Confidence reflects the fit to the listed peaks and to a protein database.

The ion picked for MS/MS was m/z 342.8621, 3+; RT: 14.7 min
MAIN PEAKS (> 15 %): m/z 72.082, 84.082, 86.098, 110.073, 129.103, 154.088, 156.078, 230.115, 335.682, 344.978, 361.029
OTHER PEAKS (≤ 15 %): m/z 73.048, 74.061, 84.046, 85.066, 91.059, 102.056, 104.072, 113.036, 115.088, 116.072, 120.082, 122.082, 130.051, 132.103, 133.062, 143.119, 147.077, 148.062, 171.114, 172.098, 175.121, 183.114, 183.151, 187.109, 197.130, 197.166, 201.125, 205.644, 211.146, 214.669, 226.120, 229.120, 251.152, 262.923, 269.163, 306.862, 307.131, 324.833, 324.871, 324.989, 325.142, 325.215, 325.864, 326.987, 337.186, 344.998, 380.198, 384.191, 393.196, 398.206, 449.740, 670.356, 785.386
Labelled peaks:
  156.08 y(1) +H
  269.16 y(2) +L
  398.21 y(3) +E
  670.36 y(6) +SGK
  335.68 y(6)^2
  785.39 y(7) +D
  393.20 y(7)^2
  449.74 y(8)^2 +L
  251.15 y(2)-H2O
  380.20 y(3)-H2O
  384.19 y(7)-H2O^2
  337.19 prec-NH3^3
  84.05 imm. E-H2O
  84.08 imm. K-NH3
  86.10 imm. L/I
  102.06 imm. E
  110.07 imm. H
First choice: KLDSGKELH, 99%
PTMs: none
Chemical formula: C44H75N13O15
Calculated monoisotopic mass: 1025.5506 Da
Precursor mass error: +13.5 ppm
Matched intensity: 38%
Backbone bonds with an ion: 6 of 8
Precursor neutral mass: 1025.564 Da
Order not fixed by the main ion series: S4-K6

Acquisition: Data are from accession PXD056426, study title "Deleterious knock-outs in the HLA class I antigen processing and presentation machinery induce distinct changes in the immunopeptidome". In terms of species, the sample is from Homo sapiens. The sample: strain: HAP1; material: cultured cells; extract: HLA class I immunopeptides (W6/32 immunoprecipitation). No protease was added before measurement. Instrument: Q Exactive HF, HCD.